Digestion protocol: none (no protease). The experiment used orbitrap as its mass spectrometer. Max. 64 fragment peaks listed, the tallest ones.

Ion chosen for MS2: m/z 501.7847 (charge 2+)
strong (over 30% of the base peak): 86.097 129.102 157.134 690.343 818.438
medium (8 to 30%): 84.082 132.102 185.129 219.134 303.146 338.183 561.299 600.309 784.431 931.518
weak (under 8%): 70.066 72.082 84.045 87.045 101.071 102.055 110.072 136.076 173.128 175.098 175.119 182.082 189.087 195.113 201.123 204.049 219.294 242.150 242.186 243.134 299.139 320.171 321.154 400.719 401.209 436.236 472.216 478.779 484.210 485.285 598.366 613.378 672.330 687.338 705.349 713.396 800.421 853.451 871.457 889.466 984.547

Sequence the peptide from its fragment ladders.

Taking the precursor at m/z 501.7847 with its charge of 2+, we get a neutral mass of 1001.555 Da.

Stepping through the y ions from the C-terminus, beginning from water plus a proton (19.018):
y1 132.102: +113.084 = L/I
y2 219.134: +87.032 = S
y 561.299: +342.165 = tentatively R + W, order unknown
y 690.343: +129.044 = E
y 818.438: +128.095 = K
y 931.518: +113.080 = L/I
The gap from the last y ion to the whole peptide (MH+) is 71.04, which corresponds to A

b ladder, read from the N-terminal end, beginning with a proton (1.007):
b2 185.129: +184.122 = tentatively A + L/I, order unknown
b 598.366: +413.237 = a stretch of undetermined residues
b 784.431: +186.065 = tentatively W, or A + D, or E + G, order unknown
b 871.457: +87.026 = S
Subtract the last b ion from the whole peptide (MH+, less water): 113.09 = L/I

Across the two ladders, b 598.366 to the complement of y 561.299: 156.10 = R

These steps get as far as ALKER{186.065}SL, leaving the gaps open. L is written for L/I.

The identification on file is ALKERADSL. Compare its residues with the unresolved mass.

186.065 = AD (calculated 186.064)
Whole peptide: calculated 1001.551 Da, measured 1001.555.

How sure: 0.99
Explained peaks: y7 = 818.438 | a2 = 157.134 | L/I immonium = 86.097 | y6 = 690.343 | K-NH3 immonium = 84.082 | b7 = 784.431 | b2 = 185.129 | y5 = 561.299 | y8 = 931.518 | y1 = 132.102 | y2 = 219.134 | y7-H2O = 800.421 | y6-H2O = 672.330 | b8 = 871.457 | E immonium = 102.055 | internal LK = 242.186 | E-H2O immonium = 84.045 | y7-H2O^2+ = 400.719 | internal ERAD = 472.216 | y7-NH3^2+ = 401.209 | b8-H2O = 853.451 | b8^2+ = 436.236 | b5 = 598.366 | internal KERA = 485.285 | y2-H2O = 201.123